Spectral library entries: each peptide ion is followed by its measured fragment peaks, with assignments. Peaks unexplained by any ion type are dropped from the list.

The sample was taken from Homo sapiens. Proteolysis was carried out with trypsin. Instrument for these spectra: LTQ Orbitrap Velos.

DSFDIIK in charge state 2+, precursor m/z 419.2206
[
(60.045 16) (imm(S))
(84.081 20) (imm(K-NH3))
(86.097 100) (imm(L/I))
(88.040 48) (a1)
(120.081 63) (imm(F))
(129.102 26) (y1-H2O)
(130.086 29) (y1-NH3)
(147.113 52) (y1)
(175.071 60) (a2)
(185.056 2) (b2-H2O)
(199.181 6) (internal II-CO)
(201.123 13) (internal DI-CO)
(203.066 12) (b2)
(207.112 19) (internal SF-CO)
(217.098 5) (internal SF-H2O)
(227.176 2) (internal II)
(229.118 16) (internal DI)
(235.108 6) (internal SF)
(242.186 2) (y2-H2O)
(260.196 34) (y2)
(263.102 19) (internal FD)
(332.123 5) (b3-H2O)
(350.134 10) (b3)
(373.282 10) (y3)
(376.186 14) (internal FDI)
(447.152 2) (b4-H2O)
(465.162 2) (b4)
(488.307 17) (y4)
(635.381 6) (y5)
]
Confidence in the match: secure